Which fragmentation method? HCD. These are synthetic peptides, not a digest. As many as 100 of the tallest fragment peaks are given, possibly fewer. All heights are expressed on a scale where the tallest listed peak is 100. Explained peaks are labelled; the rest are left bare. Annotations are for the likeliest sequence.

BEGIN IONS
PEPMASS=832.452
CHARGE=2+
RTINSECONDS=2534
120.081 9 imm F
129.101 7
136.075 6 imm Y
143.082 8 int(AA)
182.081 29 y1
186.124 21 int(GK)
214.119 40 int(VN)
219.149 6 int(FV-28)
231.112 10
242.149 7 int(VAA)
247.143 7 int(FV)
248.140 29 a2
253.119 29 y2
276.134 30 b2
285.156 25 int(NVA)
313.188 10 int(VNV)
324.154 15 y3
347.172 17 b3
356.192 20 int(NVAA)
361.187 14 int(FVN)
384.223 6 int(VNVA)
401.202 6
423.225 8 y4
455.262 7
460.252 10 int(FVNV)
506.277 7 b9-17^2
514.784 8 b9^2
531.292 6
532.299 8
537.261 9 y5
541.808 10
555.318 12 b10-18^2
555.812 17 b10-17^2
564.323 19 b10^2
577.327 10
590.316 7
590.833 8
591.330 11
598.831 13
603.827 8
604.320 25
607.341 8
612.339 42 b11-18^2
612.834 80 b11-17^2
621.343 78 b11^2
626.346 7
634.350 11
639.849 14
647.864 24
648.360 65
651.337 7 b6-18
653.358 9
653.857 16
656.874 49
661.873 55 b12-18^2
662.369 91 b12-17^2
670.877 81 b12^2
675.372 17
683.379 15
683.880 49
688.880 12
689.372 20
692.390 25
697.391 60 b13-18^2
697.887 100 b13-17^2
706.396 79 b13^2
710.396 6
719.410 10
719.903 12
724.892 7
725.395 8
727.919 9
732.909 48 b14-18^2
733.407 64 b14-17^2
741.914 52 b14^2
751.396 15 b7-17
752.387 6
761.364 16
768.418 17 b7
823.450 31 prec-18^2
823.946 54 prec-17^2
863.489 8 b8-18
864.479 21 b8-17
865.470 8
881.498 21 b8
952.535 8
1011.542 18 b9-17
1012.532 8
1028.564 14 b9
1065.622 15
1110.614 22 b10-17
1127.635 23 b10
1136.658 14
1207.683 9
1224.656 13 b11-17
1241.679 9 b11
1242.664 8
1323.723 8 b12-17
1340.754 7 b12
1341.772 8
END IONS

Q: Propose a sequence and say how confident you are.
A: QFAGKHVLFVNVAAY - 0.99

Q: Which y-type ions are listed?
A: y1, y2, y3, y4 and y5.

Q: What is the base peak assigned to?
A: The peak at m/z 697.887 is assigned to b13-17^2, which represents the first 13 residues (QFAGKHVLFVNVA), charge 2+ after loss of ammonia.

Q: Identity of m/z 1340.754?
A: The ion at m/z 1340.754 is b12, corresponding to the first 12 residues (QFAGKHVLFVNV), charge 1+.

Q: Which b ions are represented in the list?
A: b2, b3, b7, b8, b9, b10, b11, b12, b13 and b14.